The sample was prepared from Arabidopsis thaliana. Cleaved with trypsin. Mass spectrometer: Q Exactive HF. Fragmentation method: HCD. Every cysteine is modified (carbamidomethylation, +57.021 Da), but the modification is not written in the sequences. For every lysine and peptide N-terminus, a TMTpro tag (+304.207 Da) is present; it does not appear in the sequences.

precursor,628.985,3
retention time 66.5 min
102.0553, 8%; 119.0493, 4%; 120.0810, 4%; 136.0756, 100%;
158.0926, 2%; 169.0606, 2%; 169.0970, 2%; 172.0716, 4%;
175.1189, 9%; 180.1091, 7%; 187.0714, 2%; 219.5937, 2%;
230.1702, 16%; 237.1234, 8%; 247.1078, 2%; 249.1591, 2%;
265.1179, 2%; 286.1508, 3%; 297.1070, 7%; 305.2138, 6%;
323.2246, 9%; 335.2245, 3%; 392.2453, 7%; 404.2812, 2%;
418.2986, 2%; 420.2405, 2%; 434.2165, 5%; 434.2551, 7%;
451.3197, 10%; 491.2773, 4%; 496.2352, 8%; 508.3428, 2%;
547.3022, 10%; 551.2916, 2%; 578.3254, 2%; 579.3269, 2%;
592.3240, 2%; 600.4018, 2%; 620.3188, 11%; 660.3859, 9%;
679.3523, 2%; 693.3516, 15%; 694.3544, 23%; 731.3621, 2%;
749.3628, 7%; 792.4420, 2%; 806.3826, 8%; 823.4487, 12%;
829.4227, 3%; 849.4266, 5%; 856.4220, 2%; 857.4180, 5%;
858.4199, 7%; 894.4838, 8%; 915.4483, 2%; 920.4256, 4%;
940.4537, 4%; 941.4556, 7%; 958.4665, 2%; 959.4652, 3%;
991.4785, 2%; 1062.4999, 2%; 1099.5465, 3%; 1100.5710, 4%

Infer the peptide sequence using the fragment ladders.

Converting the precursor at m/z 628.985 (3+) to neutral mass gives 1883.933 Da.

Start at 19.018 (water plus a proton) and follow the y series from the C-terminus:
y1 175.1189: +156.1011 = R
y3 434.2165: +259.0976 = possibly C(+57.02) + V, or M + Q (order not shown)
y4 547.3022: +113.0857 = L/I
y5 660.3859: +113.0837 = L/I
y6 823.4487: +163.0628 = Y
y7 894.4838: +71.0351 = A
Beyond the last y ion, up to the whole peptide (MH+): 990.46 = a gap, left open

From the N-terminus, the b series, with one proton (1.007) as its origin:
b1 434.2551: +433.2478 = E with the terminal +304.21
b2 491.2773: +57.0222 = G
b3 620.3188: +129.0415 = E
b4 749.3628: +129.0440 = E
b5 806.3826: +57.0198 = G
b6 920.4256: +114.0430 = N
b8 1062.4999: +142.0743 = tentatively A + A

The complement of y 894.4838 lies 71.04 from b 920.4256: A

So far the sequence reads EGEEGNAAYLL<gap 259.0976>R, with masses in place of the unread parts. Mass does not tell L from I, so L stands for either.

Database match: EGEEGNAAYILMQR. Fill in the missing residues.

MQ accounts for the 259.0976 gap (calc. 259.099).
Total: 1883.937 Da calculated, 1883.933 Da from the precursor.

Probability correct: 0.99
Annotated peaks: 175.1189 = y1+; 434.2165 = y3+; 547.3022 = y4+; 660.3859 = y5+; 823.4487 = y6+; 894.4838 = y7+; 434.2551 = b1+; 491.2773 = b2+; 620.3188 = b3+; 749.3628 = b4+; 806.3826 = b5+; 920.4256 = b6+; 1062.4999 = b8+; 158.0926 = y1-NH3+; 286.1508 = y2-NH3+; 592.3240 = a3+; 169.0606 = internal-GE-H2O; 172.0716 = internal-GN; 187.0714 = internal-GE; 102.0553 = imm(E); 136.0756 = imm(Y); 305.2138 = cleaved tag